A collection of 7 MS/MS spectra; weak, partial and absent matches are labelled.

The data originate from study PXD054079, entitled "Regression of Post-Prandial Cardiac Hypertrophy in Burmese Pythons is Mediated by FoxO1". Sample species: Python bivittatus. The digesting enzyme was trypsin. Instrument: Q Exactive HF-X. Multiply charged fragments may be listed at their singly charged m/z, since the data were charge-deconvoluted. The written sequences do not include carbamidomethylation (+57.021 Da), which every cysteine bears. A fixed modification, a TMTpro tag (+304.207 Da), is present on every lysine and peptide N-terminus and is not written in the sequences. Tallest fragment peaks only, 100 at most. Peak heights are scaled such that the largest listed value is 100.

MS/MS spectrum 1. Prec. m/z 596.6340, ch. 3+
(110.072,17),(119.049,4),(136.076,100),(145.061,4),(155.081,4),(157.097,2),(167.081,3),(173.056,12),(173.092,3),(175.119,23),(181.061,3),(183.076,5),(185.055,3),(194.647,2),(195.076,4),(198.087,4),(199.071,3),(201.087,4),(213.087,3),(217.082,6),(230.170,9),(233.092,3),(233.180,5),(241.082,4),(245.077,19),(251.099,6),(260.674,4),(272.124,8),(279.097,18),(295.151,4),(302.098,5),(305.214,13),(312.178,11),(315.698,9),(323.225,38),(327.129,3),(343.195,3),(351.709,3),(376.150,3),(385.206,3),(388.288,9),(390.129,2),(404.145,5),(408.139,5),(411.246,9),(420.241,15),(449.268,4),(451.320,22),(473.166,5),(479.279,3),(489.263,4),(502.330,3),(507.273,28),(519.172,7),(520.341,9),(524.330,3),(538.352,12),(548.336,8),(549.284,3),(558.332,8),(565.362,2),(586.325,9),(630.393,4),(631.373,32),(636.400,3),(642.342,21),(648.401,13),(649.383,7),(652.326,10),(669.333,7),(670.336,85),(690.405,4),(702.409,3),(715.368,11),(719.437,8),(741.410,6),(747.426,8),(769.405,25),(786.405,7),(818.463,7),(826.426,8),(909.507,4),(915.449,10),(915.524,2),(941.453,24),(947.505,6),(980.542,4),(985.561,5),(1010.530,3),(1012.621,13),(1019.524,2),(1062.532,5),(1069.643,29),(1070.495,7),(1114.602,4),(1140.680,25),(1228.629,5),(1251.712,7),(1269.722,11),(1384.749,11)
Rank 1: DEYEEAGPS[-18.0106]IVHR (0.75); else anything else (0.25)
Interpreted peaks: 110.07 (imm H); 136.08 (imm Y); 175.12 (y1+); 295.15 (y2-NH3+); 305.21 (intact tag); 312.18 (y2+); 411.25 (y3+); 420.24 (b1+); 524.33 (y4+); 549.28 (b2+); 690.41 (y6+); 747.43 (y7+); 818.46 (y8+); 947.51 (y9+)

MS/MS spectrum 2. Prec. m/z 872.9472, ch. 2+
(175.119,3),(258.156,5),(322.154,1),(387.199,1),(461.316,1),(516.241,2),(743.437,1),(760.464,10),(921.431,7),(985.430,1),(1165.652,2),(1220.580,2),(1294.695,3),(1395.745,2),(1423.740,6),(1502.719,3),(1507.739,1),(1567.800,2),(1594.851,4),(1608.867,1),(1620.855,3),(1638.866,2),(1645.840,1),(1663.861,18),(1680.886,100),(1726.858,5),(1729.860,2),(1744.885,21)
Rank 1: RLADIYEEEM[+15.9949]R (0.90)
Interpreted peaks: 175.12 (y1+); 258.16 (y2-CH4SO+); 322.15 (y2+); 387.20 (y3-CH4SO+); 461.32 (b1+); 516.24 (y4-CH4SO+); 743.44 (b4-NH3+); 760.46 (b4+); 921.43 (y7-CH4SO+); 985.43 (y7+); 1165.65 (b7+); 1220.58 (y10-CH4SO+); 1294.70 (b8+); 1395.75 (a9+); 1423.74 (b9+); 1744.89 (precursor+)

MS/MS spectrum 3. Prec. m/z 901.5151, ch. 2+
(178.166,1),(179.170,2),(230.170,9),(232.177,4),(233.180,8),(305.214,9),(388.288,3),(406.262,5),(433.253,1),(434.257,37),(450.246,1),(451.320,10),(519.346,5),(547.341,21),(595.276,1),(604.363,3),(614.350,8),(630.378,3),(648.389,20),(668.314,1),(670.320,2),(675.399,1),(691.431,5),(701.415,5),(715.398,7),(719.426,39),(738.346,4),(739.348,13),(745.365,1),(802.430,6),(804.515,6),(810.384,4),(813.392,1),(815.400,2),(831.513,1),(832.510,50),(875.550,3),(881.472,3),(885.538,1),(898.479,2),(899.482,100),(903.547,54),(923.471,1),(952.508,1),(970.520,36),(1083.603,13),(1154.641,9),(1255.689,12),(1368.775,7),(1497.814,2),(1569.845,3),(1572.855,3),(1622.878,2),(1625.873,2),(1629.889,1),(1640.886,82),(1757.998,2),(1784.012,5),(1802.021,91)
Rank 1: EITALAPSTM[+31.9898]K (0.90)
Interpreted peaks: 305.21 (intact tag); 406.26 (a1+); 434.26 (b1+); 450.25 (y5++); 451.32 (y1+); 519.35 (a2+); 547.34 (b2+); 614.35 (y2+); 630.38 (b3-H2O+); 648.39 (b3+); 691.43 (a4+); 701.42 (b4-H2O+); 715.40 (y3+); 719.43 (b4+); 802.43 (y4+); 804.52 (a5+); 832.51 (b5+); 875.55 (a6+); 881.47 (y5-H2O+); 885.54 (b6-H2O+); 899.48 (y5+); 903.55 (b6+); 952.51 (y6-H2O+); 970.52 (y6+); 1083.60 (y7+); 1154.64 (y8+); 1255.69 (y9+); 1368.78 (y10+); 1802.02 (precursor+)

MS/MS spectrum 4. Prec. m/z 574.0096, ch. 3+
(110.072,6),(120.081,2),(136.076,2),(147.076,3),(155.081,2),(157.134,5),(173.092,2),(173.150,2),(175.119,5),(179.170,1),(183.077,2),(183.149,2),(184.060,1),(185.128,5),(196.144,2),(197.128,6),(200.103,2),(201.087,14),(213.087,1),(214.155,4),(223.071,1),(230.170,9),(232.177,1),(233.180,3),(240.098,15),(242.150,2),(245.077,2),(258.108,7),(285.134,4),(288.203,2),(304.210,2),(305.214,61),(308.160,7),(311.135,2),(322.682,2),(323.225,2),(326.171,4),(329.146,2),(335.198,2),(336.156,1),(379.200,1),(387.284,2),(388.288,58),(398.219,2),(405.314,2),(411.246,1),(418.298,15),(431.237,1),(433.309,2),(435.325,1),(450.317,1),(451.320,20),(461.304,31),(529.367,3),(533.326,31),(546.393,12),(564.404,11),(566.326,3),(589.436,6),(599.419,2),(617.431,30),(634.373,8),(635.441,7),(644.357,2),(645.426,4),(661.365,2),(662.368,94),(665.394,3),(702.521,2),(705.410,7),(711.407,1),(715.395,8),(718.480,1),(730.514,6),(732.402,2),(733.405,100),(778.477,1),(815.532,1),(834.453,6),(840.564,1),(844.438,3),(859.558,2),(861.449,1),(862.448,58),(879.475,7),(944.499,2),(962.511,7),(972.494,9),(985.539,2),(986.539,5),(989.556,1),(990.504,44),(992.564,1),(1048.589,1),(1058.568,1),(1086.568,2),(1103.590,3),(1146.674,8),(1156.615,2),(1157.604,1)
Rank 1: unknown

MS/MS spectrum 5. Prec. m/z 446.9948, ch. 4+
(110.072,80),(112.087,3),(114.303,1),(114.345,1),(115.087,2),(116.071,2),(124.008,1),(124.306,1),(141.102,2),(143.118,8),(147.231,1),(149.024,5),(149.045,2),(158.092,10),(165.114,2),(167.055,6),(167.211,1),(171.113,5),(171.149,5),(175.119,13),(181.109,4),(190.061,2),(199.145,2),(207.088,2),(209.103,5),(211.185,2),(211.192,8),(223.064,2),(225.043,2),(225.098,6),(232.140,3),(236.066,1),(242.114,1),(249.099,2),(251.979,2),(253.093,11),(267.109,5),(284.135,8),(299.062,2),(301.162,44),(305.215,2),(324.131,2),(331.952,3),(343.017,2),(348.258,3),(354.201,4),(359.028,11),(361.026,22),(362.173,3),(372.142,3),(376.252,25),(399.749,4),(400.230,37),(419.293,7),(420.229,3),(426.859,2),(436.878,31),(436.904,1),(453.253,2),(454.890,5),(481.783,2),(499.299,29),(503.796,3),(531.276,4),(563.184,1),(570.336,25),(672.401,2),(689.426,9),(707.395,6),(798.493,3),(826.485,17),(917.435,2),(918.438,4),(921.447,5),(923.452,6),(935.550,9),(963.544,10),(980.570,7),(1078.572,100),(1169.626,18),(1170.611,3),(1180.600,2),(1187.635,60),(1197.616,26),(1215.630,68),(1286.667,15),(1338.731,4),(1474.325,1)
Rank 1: RVEHHDHAVVS[-18.0106]GR (0.90)
Interpreted peaks: 110.07 (imm H); 112.09 (imm R-NH3); 143.12 (internal-AV-CO); 158.09 (y1-NH3+); 171.11 (internal-AV); 171.15 (internal-VV-CO); 175.12 (y1+); 181.11 (internal-HA-CO); 199.15 (internal-VV); 209.10 (internal-HA); 225.10 (internal-HD-CO); 232.14 (y2+); 249.10 (internal-EH-H2O); 253.09 (internal-HD); 267.11 (internal-EH); 284.14 (y3-NH3+); 301.16 (y3+); 305.22 (intact tag); 324.13 (internal-DHA); 354.20 (y7++); 400.23 (y4+); 499.30 (y5+); 531.28 (b6-NH3++); 570.34 (y6+); 672.40 (b3-NH3+); 689.43 (b3+); 707.40 (y7+); 798.49 (a4+); 826.49 (b4+); 935.55 (a5+); 963.54 (b5+); 1078.57 (b6+); 1187.64 (a7+); 1197.62 (b7-H2O+); 1215.63 (b7+); 1286.67 (b8+)

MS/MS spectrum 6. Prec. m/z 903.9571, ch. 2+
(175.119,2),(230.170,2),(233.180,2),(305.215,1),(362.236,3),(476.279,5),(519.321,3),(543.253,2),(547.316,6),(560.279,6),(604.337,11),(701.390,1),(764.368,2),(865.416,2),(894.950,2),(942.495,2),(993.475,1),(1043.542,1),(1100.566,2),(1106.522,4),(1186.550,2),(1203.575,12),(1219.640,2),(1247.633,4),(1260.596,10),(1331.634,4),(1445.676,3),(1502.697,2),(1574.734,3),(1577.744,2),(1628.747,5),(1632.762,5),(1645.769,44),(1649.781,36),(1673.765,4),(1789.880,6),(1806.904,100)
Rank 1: GNAGPP[+15.9949]GATGFP[+15.9949]GASGR (0.75); else anything else (0.25)
Interpreted peaks: 175.12 (y1+); 305.22 (intact tag); 362.24 (b1+); 476.28 (b2+); 519.32 (a3+); 543.25 (y6-NH3+); 547.32 (b3+); 560.28 (y6+); 604.34 (b4+); 701.39 (b5+); 764.37 (y8+); 865.42 (y9+); 894.95 (precursor-H2O++); 942.50 (b8+); 993.48 (y11+); 1043.54 (b9+); 1100.57 (b10+); 1106.52 (y12+); 1186.55 (y13-NH3+); 1203.58 (y13+); 1219.64 (a11+); 1247.63 (b11+); 1260.60 (y14+); 1331.63 (y15+); 1445.68 (y16+); 1806.90 (precursor+)

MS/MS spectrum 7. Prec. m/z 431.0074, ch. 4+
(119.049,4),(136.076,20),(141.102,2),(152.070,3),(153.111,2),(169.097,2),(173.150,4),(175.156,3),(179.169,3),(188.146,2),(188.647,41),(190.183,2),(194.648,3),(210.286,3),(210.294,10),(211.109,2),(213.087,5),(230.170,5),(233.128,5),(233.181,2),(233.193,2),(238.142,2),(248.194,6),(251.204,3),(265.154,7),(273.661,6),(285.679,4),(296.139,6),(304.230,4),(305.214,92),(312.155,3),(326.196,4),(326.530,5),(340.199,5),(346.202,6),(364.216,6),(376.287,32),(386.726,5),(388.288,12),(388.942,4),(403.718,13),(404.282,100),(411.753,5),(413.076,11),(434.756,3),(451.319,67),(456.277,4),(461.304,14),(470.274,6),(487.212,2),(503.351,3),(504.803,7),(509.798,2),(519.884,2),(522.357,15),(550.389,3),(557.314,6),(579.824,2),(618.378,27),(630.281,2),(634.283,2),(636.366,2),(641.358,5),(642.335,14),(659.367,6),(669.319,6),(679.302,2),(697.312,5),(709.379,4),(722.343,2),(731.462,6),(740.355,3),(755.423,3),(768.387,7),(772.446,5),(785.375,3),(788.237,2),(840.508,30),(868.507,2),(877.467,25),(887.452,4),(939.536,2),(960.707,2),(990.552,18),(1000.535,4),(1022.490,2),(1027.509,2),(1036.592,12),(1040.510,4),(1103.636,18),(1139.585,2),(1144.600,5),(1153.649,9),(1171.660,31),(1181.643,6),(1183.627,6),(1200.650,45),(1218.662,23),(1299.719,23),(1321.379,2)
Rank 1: unknown